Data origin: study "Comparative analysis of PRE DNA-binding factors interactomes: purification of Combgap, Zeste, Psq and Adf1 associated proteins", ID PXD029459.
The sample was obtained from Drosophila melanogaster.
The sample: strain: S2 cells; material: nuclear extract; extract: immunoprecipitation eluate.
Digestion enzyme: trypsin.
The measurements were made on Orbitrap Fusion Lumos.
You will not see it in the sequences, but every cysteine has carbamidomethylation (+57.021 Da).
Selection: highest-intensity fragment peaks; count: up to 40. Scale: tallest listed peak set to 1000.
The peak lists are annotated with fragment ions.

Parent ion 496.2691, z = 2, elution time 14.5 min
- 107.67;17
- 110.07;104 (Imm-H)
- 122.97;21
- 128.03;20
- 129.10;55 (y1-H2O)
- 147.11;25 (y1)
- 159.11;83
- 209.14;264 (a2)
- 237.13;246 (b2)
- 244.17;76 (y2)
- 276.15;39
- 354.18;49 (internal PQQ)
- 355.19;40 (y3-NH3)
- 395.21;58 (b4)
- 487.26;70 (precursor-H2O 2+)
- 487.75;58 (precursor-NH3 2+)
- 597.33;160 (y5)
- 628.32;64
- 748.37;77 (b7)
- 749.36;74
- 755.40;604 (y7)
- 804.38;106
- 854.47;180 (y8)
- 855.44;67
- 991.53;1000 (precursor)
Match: HVSAPQQPK (confidence 99%)
Modified residues: none
Error: -1.0 ppm
Bond coverage: 5 of 8
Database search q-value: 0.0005
Precursor neutral mass: 990.524 Da